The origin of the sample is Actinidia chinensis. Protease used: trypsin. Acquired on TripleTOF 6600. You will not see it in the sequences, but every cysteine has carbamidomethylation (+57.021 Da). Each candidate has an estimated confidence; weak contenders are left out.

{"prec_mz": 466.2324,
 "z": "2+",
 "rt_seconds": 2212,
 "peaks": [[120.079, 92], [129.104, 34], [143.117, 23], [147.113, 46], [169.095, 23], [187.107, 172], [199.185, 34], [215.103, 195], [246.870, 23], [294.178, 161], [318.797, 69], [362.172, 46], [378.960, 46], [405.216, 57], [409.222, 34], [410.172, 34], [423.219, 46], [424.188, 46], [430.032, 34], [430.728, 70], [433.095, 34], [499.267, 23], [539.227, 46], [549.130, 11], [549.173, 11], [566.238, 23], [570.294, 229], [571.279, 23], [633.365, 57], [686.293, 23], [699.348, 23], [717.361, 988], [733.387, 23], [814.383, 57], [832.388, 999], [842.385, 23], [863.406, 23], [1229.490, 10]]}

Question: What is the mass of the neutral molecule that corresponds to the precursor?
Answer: In daltons, 930.450, from (m/z − 1.00728) × 2.

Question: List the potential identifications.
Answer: VDFFEFK
Probability: 0.99
Other candidates: none

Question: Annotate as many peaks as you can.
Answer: 147.113 (y1 +K), 294.178 (y2 +F), 423.219 (y3 +E), 570.294 (y4 +F), 717.361 (y5 +F), 832.388 (y6 +D), 215.103 (b2 +VD), 362.172 (b3 +F), 405.216 (y3-H2O), 699.348 (y5-H2O), 814.383 (y6-H2O), 187.107 (a2), 410.172 (internal-DFF), 424.188 (internal-FFE), 120.079 (Imm-F)

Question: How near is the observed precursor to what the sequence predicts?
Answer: A theoretical m/z of 466.2316 puts the error at +1.6 ppm.

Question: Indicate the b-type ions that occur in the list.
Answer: b2 and b3.